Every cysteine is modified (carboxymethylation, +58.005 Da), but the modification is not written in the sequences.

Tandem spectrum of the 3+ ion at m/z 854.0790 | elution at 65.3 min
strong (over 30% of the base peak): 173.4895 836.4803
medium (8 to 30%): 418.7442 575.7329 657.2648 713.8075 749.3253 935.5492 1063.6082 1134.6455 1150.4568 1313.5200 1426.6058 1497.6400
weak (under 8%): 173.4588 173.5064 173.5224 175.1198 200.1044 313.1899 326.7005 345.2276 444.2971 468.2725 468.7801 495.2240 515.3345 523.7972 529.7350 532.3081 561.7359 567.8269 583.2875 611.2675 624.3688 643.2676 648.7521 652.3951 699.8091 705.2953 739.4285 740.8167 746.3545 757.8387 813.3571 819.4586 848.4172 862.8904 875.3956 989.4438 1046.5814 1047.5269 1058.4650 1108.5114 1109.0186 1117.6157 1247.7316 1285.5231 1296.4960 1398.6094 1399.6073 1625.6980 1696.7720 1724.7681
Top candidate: RPVDDYENCYLAQVPSHAVVAR
Certainty: 99%
Formula: C111H170N32O36S | Precursor error: -1.0 ppm | Bonds covered: 16 of 21
Fragment matches:
- y1, 175.1198
- int(AQ), 200.1044
- int(LAQ), 313.1899
- y6²⁺, 326.7005
- y3, 345.2276
- y8²⁺, 418.7442
- y4, 444.2971
- b8²⁺, 495.2240
- y5, 515.3345
- y10-NH3²⁺, 523.7972
- y10²⁺, 532.3081
- y11²⁺, 567.8269
- b9²⁺, 575.7329
- b5, 583.2875
- y12²⁺, 624.3688
- b10-NH3²⁺, 648.7521
- y6, 652.3951
- b10²⁺, 657.2648
- b11-NH3²⁺, 705.2953
- b11²⁺, 713.8075
- y7, 739.4285
- b12-NH3²⁺, 740.8167
- b6, 746.3545
- b12²⁺, 749.3253
- b13²⁺, 813.3571
- y8-NH3, 819.4586
- y8, 836.4803
- parent-NH3³⁺, 848.4172
- b14²⁺, 862.8904
- b7, 875.3956
- y9, 935.5492
- b8, 989.4438
- y10-NH3, 1046.5814
- y10, 1063.6082
- b19²⁺, 1108.5114
- b19²⁺ 13C, 1109.0186
- y11-NH3, 1117.6157
- y11, 1134.6455
- b9, 1150.4568
- y12, 1247.7316
- a10, 1285.5231
- b10-NH3, 1296.4960
- b10, 1313.5200
- a11, 1398.6094
- a11 13C, 1399.6073
- b11, 1426.6058
- b12, 1497.6400
- b13, 1625.6980
- a14, 1696.7720
- b14, 1724.7681

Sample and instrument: Origin (species): Sus scrofa. Conditions of this sample: material: vocal fold; treatment: native (not decellularized). Proteolysis was carried out with trypsin. The experiment used Orbitrap Fusion as its mass spectrometer.